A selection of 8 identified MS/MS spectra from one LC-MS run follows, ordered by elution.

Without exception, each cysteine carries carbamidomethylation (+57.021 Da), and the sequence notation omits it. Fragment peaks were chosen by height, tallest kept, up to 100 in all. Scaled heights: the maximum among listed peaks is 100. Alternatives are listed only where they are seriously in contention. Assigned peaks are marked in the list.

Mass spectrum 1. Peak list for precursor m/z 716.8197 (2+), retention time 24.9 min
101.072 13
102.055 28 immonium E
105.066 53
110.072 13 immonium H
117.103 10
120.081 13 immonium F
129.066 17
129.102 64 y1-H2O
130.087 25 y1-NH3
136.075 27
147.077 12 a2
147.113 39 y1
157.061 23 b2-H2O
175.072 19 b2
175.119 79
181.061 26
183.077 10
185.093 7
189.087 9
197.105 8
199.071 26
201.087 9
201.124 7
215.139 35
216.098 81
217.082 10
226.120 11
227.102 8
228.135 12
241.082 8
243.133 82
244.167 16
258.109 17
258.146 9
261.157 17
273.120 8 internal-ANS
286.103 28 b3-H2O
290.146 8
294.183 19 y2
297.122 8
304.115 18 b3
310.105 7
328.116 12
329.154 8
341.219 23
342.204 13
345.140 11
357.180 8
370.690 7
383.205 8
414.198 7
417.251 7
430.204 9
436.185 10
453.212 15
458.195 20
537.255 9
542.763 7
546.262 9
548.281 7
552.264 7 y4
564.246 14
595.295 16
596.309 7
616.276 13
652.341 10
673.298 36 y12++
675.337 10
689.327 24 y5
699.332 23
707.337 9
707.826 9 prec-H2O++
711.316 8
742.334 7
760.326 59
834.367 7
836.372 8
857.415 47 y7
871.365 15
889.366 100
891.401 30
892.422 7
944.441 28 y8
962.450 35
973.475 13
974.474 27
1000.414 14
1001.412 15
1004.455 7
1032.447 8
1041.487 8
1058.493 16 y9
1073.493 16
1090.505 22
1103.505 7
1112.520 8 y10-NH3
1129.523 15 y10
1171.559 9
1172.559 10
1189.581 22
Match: SSEANSPAHEEFK (confidence 99%)
Molecular formula: C60H89N17O24 | Intensity explained: 27% | Backbone bonds with an ion: 10 of 12 | Residues whose order the peaks leave open: P7-A8

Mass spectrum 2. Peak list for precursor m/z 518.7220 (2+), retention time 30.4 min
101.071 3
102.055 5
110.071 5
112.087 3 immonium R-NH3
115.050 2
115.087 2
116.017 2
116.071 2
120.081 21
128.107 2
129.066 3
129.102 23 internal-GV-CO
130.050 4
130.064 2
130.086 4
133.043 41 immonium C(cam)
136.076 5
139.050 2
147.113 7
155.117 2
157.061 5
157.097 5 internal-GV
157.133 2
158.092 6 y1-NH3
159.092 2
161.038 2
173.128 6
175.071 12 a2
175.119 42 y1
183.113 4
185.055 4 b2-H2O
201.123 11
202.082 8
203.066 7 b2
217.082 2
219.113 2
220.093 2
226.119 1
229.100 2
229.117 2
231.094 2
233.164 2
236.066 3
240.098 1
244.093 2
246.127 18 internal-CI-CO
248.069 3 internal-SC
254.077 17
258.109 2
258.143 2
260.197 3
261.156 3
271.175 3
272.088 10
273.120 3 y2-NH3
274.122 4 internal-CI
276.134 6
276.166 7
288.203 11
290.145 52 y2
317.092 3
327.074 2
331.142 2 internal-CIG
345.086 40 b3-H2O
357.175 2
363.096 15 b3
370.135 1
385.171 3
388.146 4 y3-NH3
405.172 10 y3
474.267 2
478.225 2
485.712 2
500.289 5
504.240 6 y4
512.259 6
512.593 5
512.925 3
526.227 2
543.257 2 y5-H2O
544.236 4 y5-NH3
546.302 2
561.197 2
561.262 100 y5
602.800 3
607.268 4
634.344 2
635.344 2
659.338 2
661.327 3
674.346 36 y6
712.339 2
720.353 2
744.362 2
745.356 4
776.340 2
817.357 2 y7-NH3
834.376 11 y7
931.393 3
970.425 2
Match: DSCIGVDDR (confidence 99%)
Molecular formula: C39H65N13O18S | Intensity explained: 63% | Backbone bonds with an ion: 7 of 8 | Residues whose order the peaks leave open: D1-S2

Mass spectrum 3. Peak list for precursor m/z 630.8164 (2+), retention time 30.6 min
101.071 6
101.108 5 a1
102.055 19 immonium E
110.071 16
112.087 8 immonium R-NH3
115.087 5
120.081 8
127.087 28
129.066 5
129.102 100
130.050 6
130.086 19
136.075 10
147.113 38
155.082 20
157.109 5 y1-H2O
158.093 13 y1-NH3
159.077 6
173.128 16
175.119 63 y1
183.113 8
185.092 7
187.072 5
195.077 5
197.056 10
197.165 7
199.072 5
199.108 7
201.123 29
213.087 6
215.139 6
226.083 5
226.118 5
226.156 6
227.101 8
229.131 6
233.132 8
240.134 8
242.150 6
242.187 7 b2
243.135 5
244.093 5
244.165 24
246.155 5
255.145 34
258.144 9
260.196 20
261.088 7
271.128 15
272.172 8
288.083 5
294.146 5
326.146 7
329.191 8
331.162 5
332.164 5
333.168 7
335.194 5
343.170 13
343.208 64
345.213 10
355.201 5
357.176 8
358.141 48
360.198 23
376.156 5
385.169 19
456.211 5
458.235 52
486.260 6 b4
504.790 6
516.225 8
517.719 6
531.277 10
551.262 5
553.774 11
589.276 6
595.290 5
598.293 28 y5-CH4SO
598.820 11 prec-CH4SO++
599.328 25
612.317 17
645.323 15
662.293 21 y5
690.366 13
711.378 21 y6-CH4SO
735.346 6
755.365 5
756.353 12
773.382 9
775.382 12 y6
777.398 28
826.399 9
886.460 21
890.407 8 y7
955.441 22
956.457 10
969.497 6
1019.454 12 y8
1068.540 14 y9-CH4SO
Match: KLEDLPENM[Oxidation]R (confidence 90%)
Molecular formula: C52H89N15O19S | Intensity explained: 18% | Backbone bonds with an ion: 5 of 9 | Residues whose order the peaks leave open: K1-L2, P6-M9

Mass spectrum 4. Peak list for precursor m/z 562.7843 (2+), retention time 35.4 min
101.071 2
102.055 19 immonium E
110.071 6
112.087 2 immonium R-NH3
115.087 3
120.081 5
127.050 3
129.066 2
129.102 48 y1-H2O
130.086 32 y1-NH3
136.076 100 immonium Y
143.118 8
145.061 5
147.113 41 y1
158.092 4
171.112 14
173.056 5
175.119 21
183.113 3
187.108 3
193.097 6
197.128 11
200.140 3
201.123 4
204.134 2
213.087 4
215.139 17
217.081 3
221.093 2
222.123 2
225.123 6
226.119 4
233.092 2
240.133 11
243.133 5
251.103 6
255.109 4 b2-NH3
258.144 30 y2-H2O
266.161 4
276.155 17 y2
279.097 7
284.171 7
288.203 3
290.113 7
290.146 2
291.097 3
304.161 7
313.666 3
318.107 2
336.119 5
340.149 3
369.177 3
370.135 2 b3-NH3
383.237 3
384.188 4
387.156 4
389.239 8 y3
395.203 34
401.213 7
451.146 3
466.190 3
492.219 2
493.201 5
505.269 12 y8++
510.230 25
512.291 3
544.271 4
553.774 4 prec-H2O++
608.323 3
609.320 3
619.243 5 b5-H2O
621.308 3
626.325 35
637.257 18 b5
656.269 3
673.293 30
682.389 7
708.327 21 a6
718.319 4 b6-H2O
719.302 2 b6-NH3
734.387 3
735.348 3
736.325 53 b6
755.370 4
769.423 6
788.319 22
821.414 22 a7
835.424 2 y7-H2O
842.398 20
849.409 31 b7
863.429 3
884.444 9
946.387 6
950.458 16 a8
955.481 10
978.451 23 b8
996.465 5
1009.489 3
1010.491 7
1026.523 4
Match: DRDYSVLEK (confidence 99%)
Molecular formula: C48H77N13O18 | Intensity explained: 50% | Backbone bonds with an ion: 5 of 8 | Residues whose order the peaks leave open: R2-S5
Another precursor seems to contribute: DGYDYDGYR, charge 2, m/z 562.22; its peaks: 173.056 -> b2; 175.119 -> y1; 336.119 -> b3; 395.203 -> y3; 451.146 -> b4; 510.230 -> y4; 673.293 -> y5; 788.319 -> y6

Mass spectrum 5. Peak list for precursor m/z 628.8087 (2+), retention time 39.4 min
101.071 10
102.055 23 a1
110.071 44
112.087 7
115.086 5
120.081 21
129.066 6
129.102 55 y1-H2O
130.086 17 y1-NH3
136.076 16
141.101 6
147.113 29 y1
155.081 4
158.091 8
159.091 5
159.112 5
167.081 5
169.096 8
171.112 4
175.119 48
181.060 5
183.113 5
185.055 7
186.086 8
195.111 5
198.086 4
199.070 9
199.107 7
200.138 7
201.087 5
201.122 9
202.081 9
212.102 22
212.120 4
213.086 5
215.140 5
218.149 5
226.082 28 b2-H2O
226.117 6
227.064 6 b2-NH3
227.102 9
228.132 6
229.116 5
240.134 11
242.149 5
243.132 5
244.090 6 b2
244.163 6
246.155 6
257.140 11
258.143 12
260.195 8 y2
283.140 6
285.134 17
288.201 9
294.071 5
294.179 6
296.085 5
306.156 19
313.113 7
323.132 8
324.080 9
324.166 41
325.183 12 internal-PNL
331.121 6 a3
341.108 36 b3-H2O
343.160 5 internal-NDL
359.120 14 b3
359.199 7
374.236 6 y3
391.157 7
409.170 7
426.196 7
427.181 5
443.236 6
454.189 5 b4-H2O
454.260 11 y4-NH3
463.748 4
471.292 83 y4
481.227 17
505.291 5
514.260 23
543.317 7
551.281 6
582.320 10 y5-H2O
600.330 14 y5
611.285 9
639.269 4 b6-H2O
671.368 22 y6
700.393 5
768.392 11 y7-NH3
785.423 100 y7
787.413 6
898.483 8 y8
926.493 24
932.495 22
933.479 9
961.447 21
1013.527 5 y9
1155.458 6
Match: ENDLNAEPNLK (confidence 99%)
Molecular formula: C52H85N15O21 | Intensity explained: 41% | Backbone bonds with an ion: 9 of 10 | Residues whose order the peaks leave open: E1-N2

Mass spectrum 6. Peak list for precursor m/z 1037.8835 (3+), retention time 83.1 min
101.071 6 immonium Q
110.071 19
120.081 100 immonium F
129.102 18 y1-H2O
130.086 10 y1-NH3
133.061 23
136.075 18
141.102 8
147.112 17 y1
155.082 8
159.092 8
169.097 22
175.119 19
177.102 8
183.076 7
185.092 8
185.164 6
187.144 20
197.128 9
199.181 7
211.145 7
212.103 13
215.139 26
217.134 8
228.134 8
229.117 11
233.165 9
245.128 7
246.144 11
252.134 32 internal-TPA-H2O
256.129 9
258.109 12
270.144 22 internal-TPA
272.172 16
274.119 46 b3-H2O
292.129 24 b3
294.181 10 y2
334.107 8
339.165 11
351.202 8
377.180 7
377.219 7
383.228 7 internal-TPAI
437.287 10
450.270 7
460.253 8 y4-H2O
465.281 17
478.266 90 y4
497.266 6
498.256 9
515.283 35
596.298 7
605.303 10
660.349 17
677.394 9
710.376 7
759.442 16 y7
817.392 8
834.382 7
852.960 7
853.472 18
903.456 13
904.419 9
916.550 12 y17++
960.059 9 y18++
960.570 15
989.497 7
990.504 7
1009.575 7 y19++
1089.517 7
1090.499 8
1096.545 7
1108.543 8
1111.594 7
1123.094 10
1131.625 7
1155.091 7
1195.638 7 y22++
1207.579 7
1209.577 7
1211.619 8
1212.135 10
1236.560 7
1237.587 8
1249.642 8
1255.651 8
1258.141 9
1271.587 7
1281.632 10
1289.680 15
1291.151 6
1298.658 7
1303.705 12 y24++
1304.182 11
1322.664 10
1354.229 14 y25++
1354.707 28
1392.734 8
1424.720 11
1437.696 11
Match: GSFITSEEQDVSPRPAPLLLNTPAIPSFK (confidence 90%)
Molecular formula: C141H223N35O44 | Intensity explained: 35% | Backbone bonds with an ion: 11 of 28 | Residues whose order the peaks leave open: G1-F3, S6-E7, E8-D10, P13-T22, P23-I25, P26-S27

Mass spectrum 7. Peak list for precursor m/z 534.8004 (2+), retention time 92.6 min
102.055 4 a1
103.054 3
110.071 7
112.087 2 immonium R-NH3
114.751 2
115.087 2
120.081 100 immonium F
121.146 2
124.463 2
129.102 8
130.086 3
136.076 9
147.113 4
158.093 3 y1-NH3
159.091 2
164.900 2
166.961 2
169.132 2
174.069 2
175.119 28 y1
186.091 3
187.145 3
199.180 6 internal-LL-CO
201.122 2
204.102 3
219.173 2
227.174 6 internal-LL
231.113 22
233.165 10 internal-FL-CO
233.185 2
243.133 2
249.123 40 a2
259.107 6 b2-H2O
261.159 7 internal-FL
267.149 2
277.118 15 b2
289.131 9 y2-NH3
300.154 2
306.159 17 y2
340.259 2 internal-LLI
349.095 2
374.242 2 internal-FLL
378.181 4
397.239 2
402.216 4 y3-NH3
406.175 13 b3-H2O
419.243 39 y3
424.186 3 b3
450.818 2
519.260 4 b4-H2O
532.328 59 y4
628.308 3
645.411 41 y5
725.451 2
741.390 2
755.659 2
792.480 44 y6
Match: EFFLLIMR (confidence 99%)
Molecular formula: C52H81N11O11S | Intensity explained: 81% | Backbone bonds with an ion: 6 of 7 | Residues whose order the peaks leave open: E1-F2

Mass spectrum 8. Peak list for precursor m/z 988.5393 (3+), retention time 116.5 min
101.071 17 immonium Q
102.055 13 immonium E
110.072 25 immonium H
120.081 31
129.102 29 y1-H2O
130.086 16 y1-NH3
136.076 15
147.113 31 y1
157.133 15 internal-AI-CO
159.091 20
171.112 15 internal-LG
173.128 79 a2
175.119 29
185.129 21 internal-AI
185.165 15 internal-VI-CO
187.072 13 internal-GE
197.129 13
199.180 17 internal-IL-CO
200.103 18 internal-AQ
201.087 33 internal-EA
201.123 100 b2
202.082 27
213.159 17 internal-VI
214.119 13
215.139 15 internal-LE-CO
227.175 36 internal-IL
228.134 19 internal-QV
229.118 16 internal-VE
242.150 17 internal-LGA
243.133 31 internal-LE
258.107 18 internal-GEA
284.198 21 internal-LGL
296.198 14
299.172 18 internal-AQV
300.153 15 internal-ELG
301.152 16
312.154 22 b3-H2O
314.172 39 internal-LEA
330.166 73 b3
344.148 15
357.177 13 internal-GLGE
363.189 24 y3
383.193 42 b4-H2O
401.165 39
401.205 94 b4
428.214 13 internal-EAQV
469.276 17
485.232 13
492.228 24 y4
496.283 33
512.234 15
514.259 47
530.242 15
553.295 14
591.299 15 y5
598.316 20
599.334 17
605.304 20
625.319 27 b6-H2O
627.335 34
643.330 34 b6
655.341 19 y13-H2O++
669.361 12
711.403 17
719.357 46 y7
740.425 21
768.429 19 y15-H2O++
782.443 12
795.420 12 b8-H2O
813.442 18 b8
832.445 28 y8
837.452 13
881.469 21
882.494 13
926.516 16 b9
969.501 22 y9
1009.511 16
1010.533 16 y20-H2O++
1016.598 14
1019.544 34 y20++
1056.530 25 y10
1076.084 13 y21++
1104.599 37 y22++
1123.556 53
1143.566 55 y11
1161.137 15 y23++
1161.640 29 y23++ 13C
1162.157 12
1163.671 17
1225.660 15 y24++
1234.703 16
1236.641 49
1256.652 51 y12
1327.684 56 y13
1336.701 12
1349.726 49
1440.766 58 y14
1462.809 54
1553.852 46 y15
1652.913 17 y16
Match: SLEAIELGLGEAQVILALSSHLGAVESEK (confidence 99%)
Molecular formula: C130H219N33O45 | Intensity explained: 67% | Backbone bonds with an ion: 22 of 28 | Residues whose order the peaks leave open: S1-L2, G10-Q13, G23-A24, S27-E28

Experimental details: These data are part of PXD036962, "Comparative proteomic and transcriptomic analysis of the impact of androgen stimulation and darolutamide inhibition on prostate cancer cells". The origin of the sample is Homo sapiens. The sample: strain: VCaP; material: prostate cancer cell line. Proteolysis: trypsin. Fragmentation: HCD; instrument: Q Exactive Plus.